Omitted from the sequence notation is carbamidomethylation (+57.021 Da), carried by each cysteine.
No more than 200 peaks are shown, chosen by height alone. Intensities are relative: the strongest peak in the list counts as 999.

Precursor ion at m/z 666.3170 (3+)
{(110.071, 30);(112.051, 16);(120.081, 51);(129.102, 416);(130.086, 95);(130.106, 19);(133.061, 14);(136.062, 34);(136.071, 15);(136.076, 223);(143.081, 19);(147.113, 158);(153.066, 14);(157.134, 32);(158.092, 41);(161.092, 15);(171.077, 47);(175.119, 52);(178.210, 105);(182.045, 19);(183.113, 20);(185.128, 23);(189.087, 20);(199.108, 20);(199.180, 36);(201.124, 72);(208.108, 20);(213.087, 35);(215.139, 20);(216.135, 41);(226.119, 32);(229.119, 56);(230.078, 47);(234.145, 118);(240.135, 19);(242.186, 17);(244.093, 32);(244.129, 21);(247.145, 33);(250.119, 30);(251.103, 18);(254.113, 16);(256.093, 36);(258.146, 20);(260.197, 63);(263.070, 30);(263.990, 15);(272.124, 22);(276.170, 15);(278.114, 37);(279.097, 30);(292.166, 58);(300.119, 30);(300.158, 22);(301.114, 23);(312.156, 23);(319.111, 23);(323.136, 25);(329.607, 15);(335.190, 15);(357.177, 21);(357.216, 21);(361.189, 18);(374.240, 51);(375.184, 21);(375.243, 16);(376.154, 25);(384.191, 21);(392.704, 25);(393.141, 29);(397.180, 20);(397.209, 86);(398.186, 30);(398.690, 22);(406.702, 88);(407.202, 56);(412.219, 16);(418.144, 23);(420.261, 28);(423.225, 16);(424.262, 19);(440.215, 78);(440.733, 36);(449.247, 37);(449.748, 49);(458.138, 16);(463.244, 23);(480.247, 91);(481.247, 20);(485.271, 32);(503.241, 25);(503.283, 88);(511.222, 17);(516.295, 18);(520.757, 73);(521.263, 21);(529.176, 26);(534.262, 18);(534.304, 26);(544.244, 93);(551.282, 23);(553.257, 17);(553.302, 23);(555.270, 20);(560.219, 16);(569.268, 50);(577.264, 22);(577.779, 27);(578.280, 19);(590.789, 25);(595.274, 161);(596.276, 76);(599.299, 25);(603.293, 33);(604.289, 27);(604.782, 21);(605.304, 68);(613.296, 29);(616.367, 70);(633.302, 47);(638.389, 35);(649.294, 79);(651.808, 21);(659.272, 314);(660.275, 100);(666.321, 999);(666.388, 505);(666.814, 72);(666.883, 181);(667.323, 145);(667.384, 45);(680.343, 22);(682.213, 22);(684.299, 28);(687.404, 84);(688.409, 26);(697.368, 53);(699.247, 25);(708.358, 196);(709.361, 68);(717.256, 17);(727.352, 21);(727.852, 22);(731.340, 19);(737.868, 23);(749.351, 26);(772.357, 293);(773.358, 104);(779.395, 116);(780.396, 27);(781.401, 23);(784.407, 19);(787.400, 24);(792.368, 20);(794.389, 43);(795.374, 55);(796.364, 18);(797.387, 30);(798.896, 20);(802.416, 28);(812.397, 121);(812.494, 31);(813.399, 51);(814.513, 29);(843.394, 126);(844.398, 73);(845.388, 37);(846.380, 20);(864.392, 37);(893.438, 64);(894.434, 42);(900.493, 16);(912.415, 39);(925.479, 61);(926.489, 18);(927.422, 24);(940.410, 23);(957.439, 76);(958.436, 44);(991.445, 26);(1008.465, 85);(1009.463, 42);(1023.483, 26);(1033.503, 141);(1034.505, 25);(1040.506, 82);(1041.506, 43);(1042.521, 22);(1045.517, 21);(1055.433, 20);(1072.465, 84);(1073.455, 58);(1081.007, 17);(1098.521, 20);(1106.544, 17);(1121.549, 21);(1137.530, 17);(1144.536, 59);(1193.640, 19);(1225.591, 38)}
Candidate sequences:
  KYKNYDLDNALDM[+15.9949]YSK (confident, 99%)
PTMs: oxidation on M13
Calculated mass: 1995.9248 Da
Error: +2.2 ppm
Residues whose order the peaks leave open: K1-Y2
Peaks accounted for:
129.102 → y1-H2O
130.086 → y1-NH3
130.106 → y1-H2O 13C
136.076 → immonium Y
147.113 → y1
157.134 → internal-AL-CO
185.128 → internal-AL
199.108 → y3++
201.124 → internal-DL-CO
216.135 → y2-H2O
229.119 → internal-DL
230.078 → internal-DN
234.145 → y2
250.119 → internal-NY-CO
251.103 → internal-YS
263.070 → internal-DM[+15.9949]
278.114 → internal-NY
279.097 → internal-YD
292.166 → b2
300.158 → internal-ALD
301.114 → internal-DNA
376.154 → internal-LDM[+15.9949]
393.141 → internal-NYD
397.209 → y3
398.186 → b6-NH3++
398.690 → b6-NH3++ 13C
406.702 → b6++
407.202 → b6++ 13C
420.261 → b3
463.244 → b7++
480.247 → y4-CH4SO
481.247 → y4-CH4SO 13C
516.295 → b4-H2O
520.757 → b8++
521.263 → b8++ 13C
534.304 → b4
544.244 → y4
569.268 → b9-NH3++
577.779 → b9++
578.280 → b9++ 13C
595.274 → y5-CH4SO
596.276 → y5-CH4SO 13C
604.289 → b10-H2O++
604.782 → b10-NH3++
613.296 → b10++
659.272 → y5
660.275 → y5 13C
666.321 → p+++
680.343 → b5-NH3
697.368 → b5
708.358 → y6-CH4SO
709.361 → y6-CH4SO 13C
727.352 → b12++
727.852 → b12++ 13C
772.357 → y6
773.358 → y6 13C
779.395 → y7-CH4SO
780.396 → y7-CH4SO 13C
781.401 → y7-CH4SO 13C2
784.407 → a6
794.389 → b6-H2O
795.374 → b6-NH3
796.364 → b6-NH3 13C
812.397 → b6
813.399 → b6 13C
843.394 → y7
844.398 → y7 13C
845.388 → y7 13C2
846.380 → y7 13C3
893.438 → y8-CH4SO
894.434 → y8-CH4SO 13C
925.479 → b7
926.489 → b7 13C
940.410 → y8-NH3
957.439 → y8
958.436 → y8 13C
1008.465 → y9-CH4SO
1009.463 → y9-CH4SO 13C
1023.483 → b8-NH3
1040.506 → b8
1041.506 → b8 13C
1042.521 → b8 13C2
1055.433 → y9-NH3
1072.465 → y9
1073.455 → y9 13C
1121.549 → y10-CH4SO
1137.530 → b9-NH3
1225.591 → b10

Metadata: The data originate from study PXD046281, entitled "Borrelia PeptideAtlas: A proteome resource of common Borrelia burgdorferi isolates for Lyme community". In terms of species, the sample is from Borreliella burgdorferi. Sample conditions: run type: fraction series; strain: B31-5A4; extract: total proteome, high pH reversed-phase fractionation; fraction: fraction 3.